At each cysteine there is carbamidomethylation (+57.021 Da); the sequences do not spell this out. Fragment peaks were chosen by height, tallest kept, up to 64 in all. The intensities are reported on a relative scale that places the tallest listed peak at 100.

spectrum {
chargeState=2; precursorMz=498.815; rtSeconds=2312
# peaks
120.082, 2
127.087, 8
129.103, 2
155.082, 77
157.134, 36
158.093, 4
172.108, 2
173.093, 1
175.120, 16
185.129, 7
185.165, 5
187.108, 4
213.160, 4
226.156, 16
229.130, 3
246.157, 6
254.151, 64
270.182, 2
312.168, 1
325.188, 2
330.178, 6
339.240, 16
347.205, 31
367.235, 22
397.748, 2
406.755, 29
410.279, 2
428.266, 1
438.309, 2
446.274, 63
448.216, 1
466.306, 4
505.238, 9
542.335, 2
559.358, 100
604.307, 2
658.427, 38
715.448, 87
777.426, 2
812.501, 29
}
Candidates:
1) ALPGVLVTAR	99%
Mods: none
Elemental formula: C45H81N13O12
Calculated mass: 995.6128 Da
Bond coverage: 8 of 9
Source protein: G-protein coupled receptor 161 (GPR161, Q8N6U8)
Residues the ladder does not order: A1-L2
Identified fragments: 127.087 PG-CO internal; 155.082 PG internal; 157.134 a_2; 158.093 y_1-NH3; 173.093 TA internal; 175.120 y_1; 185.129 b_2; 185.165 VL-CO internal; 213.160 VL internal; 229.130 y_2-NH3; 246.157 y_2; 254.151 PGV internal; 270.182 GVL internal; 330.178 y_3-NH3; 347.205 y_3; 367.235 LPGV internal; 397.748 y_8-H2O^2; 406.755 y_8^2; 428.266 y_4-H2O; 446.274 y_4; 466.306 PGVLV internal; 542.335 y_5-NH3; 559.358 y_5; 658.427 y_6; 715.448 y_7; 812.501 y_8

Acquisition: Source species: Homo sapiens. Fragmentation was done with HCD.